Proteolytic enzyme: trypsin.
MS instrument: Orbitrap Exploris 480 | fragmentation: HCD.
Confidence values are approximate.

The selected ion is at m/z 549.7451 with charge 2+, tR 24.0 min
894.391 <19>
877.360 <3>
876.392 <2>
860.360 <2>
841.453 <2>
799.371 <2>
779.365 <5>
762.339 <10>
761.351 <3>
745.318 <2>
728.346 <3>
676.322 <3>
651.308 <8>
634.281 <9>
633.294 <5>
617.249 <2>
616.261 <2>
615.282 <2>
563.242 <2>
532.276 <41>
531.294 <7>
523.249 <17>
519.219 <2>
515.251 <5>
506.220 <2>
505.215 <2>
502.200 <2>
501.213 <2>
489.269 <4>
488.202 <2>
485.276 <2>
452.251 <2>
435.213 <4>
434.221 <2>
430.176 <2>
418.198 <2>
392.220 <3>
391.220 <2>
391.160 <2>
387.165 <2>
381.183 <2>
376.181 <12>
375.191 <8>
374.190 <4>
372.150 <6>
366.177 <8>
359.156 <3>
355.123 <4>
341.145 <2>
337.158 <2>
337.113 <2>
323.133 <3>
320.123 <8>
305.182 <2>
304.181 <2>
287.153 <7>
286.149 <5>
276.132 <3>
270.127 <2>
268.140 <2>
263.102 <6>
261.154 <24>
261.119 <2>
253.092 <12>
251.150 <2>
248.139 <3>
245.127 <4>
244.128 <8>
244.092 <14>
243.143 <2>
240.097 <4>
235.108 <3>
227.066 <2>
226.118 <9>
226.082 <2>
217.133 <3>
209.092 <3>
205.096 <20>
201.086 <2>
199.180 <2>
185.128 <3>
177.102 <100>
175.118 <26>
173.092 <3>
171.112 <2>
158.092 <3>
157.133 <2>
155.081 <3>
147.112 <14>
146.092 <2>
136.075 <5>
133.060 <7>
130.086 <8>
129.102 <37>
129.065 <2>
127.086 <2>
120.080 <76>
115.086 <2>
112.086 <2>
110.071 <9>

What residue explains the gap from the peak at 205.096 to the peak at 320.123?
With a residue mass of 115.027, aspartate (D) matches the gap of 115.027.

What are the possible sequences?
* GFDQQFDNK - secure, 99%

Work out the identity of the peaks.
[(120.080, "imm. F"), (129.102, "y1-H2O"), (130.086, "y1-NH3"), (147.112, "y1"), (177.102, "a2"), (205.096, "b2"), (235.108, "internal FD-CO"), (243.143, "y2-H2O"), (244.092, "internal DQ"), (244.128, "y2-NH3"), (248.139, "internal QF-CO"), (261.154, "y2"), (263.102, "internal FD"), (276.132, "internal QF"), (320.123, "b3"), (359.156, "y3-NH3"), (372.150, "internal DQQ"), (376.181, "y3"), (381.183, "y6-H2O²⁺"), (391.160, "internal FDQ"), (506.220, "y4-NH3"), (519.219, "internal FDQQ"), (523.249, "y4"), (633.294, "y5-H2O"), (634.281, "y5-NH3"), (651.308, "y5"), (761.351, "y6-H2O"), (762.339, "y6-NH3"), (779.365, "y6"), (877.360, "y7-NH3"), (894.391, "y7")]

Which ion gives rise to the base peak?
m/z 177.102: a2, the first 2 residues (GF), charge 1+, minus CO.